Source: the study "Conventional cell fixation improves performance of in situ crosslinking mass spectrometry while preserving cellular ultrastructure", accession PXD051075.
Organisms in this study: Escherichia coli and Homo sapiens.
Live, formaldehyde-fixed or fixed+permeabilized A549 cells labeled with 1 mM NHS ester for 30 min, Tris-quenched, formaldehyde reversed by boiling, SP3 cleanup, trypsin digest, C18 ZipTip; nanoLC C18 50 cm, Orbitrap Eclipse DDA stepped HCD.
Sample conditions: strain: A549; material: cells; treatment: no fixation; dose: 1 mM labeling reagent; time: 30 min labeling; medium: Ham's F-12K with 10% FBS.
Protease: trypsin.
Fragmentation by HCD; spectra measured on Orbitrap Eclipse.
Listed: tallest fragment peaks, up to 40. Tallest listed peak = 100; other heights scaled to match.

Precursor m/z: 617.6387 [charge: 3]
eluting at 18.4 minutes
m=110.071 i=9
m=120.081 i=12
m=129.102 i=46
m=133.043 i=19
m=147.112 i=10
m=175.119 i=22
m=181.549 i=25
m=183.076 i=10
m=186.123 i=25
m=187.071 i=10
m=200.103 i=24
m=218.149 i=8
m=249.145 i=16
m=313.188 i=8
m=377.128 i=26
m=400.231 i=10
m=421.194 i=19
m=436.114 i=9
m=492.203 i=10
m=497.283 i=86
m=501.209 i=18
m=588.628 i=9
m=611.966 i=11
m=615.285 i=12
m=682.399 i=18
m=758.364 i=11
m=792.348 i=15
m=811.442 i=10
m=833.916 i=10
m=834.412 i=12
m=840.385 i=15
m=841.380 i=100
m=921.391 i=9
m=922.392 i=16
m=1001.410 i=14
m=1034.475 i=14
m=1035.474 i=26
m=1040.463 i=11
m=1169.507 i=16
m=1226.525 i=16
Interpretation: SPGTRPEDEAEGKPPQR - 0.99
Molecular formula: C76H123N25O29
Calculated monoisotopic mass: 1849.8919 Da
Error: +1.3 ppm
Bond coverage: 9 of 16
Measured neutral mass: 1849.894 Da
Residues whose order the peaks leave open: G3-D8, E9-A10, P15-Q16
Fragment matches: 175.119 [y1], 400.231 [y3], 497.283 [y4], 249.145 [y4(2+)], 682.399 [y6], 811.442 [y7], 833.916 [y15(2+)], 588.628 [y16(3+)], 840.385 [b8], 1040.463 [b10], 1169.507 [b11], 1226.525 [b12], 611.966 [prec-17(3+)], 834.412 [y15(2+) M+1]